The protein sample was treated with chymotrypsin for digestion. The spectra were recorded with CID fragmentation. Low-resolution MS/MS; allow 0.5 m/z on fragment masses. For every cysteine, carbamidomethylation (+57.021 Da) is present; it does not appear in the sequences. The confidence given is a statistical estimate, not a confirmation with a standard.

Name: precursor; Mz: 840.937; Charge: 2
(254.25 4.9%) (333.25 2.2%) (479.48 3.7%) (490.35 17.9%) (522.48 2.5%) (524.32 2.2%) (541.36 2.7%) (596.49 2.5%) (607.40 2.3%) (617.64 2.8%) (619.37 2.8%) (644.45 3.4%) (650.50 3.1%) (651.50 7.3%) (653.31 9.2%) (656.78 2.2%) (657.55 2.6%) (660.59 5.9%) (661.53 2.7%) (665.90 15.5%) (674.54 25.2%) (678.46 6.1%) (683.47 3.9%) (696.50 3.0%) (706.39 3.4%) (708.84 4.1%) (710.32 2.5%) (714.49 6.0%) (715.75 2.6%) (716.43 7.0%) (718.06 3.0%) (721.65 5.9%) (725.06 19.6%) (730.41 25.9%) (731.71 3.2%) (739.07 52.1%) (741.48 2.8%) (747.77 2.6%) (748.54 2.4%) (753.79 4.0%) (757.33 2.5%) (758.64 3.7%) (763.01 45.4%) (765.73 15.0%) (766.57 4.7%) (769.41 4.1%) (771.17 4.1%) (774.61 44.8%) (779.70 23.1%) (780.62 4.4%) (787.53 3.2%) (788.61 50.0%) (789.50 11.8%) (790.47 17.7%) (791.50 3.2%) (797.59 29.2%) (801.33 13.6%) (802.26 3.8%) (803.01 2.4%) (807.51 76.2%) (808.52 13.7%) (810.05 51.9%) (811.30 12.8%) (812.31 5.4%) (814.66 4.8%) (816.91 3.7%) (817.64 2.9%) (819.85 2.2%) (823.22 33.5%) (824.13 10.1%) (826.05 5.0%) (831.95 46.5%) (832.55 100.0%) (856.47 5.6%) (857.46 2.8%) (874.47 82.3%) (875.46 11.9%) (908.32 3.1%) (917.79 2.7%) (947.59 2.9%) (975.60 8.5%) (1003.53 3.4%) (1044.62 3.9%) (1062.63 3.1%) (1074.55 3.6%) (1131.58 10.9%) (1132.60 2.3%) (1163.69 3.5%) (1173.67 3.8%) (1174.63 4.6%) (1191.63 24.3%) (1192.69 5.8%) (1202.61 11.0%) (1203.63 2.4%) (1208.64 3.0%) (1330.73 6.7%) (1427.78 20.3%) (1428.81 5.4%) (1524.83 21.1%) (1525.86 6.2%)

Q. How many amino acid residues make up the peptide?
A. Number of residues: 16.

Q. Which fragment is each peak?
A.
* 254.25 = b2
* 333.25 = b3-H2O
* 490.35 = y4
* 522.48 = a5
* 607.40 = b6
* 619.37 = y5
* 650.50 = a7
* 660.59 = b7-H2O
* 665.90 = y13 2+
* 674.54 = b13 2+
* 678.46 = b7
* 706.39 = y6
* 714.49 = y14 2+
* 739.07 = b14 2+
* 763.01 = y15 2+
* 788.61 = b15 2+
* 790.47 = b8-NH3
* 791.50 = b8-NH3 13C
* 807.51 = b8
* 808.52 = b8 13C
* 831.95 = precursor-H2O 2+
* 856.47 = y8-H2O
* 874.47 = y8
* 875.46 = y8 13C
* 947.59 = a10
* 975.60 = b10
* 1003.53 = y9
* 1044.62 = b11-H2O
* 1062.63 = b11
* 1074.55 = y10
* 1131.58 = y11
* 1132.60 = y11 13C
* 1163.69 = a12
* 1173.67 = b12-H2O
* 1174.63 = b12-NH3
* 1191.63 = b12
* 1192.69 = b12 13C
* 1202.61 = y12
* 1203.63 = y12 13C
* 1427.78 = y14
* 1428.81 = y14 13C
* 1524.83 = y15
* 1525.86 = y15 13C

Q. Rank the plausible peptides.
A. RPPKAGAEPASEREVS
Estimated confidence: 0.99

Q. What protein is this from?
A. Isoform LMW of Kininogen-1 (KNG1, P01042-2), residues 412 to 427 (other genes whose proteins hold it: 1).

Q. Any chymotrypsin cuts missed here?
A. No missed sites.

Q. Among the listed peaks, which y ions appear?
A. y4, y5, y6, y8, y9, y10, y11, y12, y13, y14 and y15.